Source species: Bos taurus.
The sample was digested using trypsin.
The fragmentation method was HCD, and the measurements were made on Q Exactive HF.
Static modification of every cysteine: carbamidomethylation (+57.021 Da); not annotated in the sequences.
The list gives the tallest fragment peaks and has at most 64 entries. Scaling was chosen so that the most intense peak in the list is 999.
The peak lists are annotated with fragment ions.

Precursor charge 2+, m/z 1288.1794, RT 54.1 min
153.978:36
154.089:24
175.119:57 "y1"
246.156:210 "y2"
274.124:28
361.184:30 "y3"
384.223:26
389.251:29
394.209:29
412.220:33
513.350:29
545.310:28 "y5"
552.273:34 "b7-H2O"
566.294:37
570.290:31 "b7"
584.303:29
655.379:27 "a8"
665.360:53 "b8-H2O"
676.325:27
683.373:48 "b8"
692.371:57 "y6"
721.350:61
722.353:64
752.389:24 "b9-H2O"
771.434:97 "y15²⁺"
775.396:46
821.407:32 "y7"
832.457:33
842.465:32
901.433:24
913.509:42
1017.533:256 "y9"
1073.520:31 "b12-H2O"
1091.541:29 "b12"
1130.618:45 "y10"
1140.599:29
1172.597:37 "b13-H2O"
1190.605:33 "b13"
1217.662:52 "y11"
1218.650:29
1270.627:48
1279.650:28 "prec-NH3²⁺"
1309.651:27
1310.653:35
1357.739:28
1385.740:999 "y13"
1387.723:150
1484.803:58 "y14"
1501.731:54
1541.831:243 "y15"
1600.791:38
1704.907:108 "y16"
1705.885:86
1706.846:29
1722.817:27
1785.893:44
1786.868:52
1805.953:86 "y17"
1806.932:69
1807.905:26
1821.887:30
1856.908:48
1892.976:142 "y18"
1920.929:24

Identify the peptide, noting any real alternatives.
VTASGPGLSTYGVPASLPVEFAIDAR 0.99

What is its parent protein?
Filamin B (FLNB, E1BKX7), residues 1551 to 1576.

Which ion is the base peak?
Ion: y13. m/z: 1385.740. Corresponds to the last 13 residues (PASLPVEFAIDAR), charge 1+.

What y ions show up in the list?
y1, y2, y3, y5, y6, y7, y9, y10, y11, y13, y14, y15, y16, y17 and y18.

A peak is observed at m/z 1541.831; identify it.
m/z 1541.831 represents y15, namely the last 15 residues (GVPASLPVEFAIDAR), charge 1+.